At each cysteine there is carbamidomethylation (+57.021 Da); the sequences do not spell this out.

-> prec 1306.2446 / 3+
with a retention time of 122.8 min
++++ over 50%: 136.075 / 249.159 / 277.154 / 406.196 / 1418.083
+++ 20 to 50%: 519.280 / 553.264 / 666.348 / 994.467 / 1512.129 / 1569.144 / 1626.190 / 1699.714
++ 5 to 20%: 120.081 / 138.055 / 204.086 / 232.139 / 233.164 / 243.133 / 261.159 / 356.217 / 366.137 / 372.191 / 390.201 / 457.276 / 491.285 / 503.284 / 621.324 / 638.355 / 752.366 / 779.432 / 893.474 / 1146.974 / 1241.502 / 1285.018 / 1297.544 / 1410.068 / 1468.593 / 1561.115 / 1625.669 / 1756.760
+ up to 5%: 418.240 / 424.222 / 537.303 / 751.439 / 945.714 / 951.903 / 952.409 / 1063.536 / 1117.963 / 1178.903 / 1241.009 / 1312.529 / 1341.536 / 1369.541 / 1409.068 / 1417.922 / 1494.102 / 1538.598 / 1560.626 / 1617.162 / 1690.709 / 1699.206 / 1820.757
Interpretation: YIELFLNSTPGGGSGMGGSGMGGYGRDGMDNQGGYGSVGR selected as M+1
Conf.: 0.90
Species: Homo sapiens
Neutral mass: 3915.712 Da (M+1 peak)
Residues the ladder does not order: Y1-I2, G13-G17, G18-M21, G22-D27, G28-D30, N31-Q32, G33-G36, S37-V38, G39-R40
Fragment matches: 1418.083 y31 2+, 406.196 b3, 249.159 a2, 277.154 b2, 136.075 Imm-Y, 666.348 b5, 519.280 b4, 994.467 y10, 1699.714 y36 2+ 13C, 1569.144 y34 2+, 1512.129 y33 2+, 779.432 b6, 390.201 ELF internal, 638.355 a5, 243.133 IE internal, 1297.544 y13, 1625.669 y35 2+, 1468.593 y32 2+, 1561.115 y34-NH3 2+ 13C, 503.284 IELF internal, 232.139 y2, 356.217 IEL internal, 372.191 ELF-H2O internal, 120.081 Imm-F, 893.474 b7, 261.159 LF internal, 233.164 LF-CO internal, 752.366 y8, 491.285 a4, 1617.162 y35-NH3 2+, 418.240 y4, 1117.963 y23 2+, 952.409 y19 2+ 13C, 1369.541 y30 2+, 1063.536 b9-H2O, 1560.626 y34-NH3 2+, 1690.709 y36-NH3 2+, 1409.068 y31-H2O 2+, 1699.206 y36 2+, 1312.529 y28 2+, 951.903 y19 2+, 751.439 a6

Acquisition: The sample is from Homo sapiens. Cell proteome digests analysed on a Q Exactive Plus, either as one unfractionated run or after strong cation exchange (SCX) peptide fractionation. Digest: trypsin. The data were collected using HCD fragmentation.